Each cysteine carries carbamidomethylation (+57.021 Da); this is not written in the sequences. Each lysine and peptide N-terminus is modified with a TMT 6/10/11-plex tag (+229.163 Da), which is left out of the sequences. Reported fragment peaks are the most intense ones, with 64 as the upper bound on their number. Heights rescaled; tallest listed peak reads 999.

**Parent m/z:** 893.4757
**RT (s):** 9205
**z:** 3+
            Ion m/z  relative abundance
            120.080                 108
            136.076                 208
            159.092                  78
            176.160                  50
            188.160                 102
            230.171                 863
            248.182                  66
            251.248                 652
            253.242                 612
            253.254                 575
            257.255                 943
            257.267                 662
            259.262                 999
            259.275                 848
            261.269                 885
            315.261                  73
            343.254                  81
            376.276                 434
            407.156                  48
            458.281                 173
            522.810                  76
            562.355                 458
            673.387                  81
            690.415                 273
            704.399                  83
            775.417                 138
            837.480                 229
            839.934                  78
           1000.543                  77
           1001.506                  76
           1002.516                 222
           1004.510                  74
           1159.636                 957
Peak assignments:
- imm(F), 120.080
- imm(Y), 136.076
- imm(W), 159.092
- cleaved tag, 230.171
- a1, 315.261
- b1, 343.254
- y1, 376.276
- int. YNE, 407.156
- b2, 458.281
- b5^2, 522.810
- y2, 562.355
- y3-NH3, 673.387
- y3, 690.415
- b9^2, 775.417
- y4, 837.480
- b10^2, 839.934
- y5, 1000.543
- b6, 1159.636
Top hit: LDKNDDLYNEYFQWK, probability 99%
Mods: only the fixed ones
Bonds covered: 10 of 14
Protein match: Fucosyltransferase (MGAL_10B060533, A0A8B6GXN1)
Residues: 400-414
Taxon: Mytilus galloprovincialis
Observed mass: 2677.405 Da

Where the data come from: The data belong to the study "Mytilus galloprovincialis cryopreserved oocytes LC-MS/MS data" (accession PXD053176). The sample was prepared from Mytilus galloprovincialis. Conditions of this sample: material: oocytes; multiplexed conditions: seawater control, DMSO 1.5 M, ethylene glycol 1.5 M, each cryoprotectant with flash freezing or monitored slow freezing; fraction: 6. Proteins were cut into peptides with trypsin. Mass spectrometer used: LTQ Orbitrap Elite.